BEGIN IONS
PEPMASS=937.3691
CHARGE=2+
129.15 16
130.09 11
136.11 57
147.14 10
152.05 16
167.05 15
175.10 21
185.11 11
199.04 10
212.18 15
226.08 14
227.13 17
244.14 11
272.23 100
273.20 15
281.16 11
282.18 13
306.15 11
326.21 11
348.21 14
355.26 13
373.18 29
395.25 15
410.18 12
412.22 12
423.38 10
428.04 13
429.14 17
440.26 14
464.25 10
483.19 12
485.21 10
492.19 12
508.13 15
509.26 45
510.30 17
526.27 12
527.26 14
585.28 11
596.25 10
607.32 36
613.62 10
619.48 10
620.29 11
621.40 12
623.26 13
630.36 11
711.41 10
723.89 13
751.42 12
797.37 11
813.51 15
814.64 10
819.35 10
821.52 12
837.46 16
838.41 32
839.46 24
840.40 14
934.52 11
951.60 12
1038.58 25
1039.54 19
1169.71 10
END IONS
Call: NS(ph)PNNMSLSNQPGT(ph)PR, probability 85%; alternatively NSPNNMS(ph)LSNQPGT(ph)PR, probability 10%
The doubt is over which residue is modified.
Modifications: phosphorylation on S2 and phosphorylation on T14
Chemical formula: C68H114N24O32P2S
Share of listed intensity explained: 37%
Taxon: Mus musculus
Residues the ladder does not order: N1-S2, P3-Q11, G13-T14
Interpreted peaks (first sequence): y1 = 175.10; y2 = 272.23; y4 = 510.30; y5 = 607.32; b2 = 282.18; y3-H3PO4 = 355.26; y4-H3PO4 = 412.22; y7-H3PO4 = 751.42; y8-H3PO4 = 838.41; y9-H3PO4 = 951.60; y10-H3PO4 = 1038.58; y11-H3PO4 = 1169.71; b3-H3PO4 = 281.16; b4-H3PO4 = 395.25; b5-H3PO4 = 509.26; y10-H3PO4 isotope = 1039.54

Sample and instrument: Sample organism: Mus musculus. The instrument in this experiment was Orbitrap Fusion Lumos. MS2 resolution: low (0.5 m/z tolerance).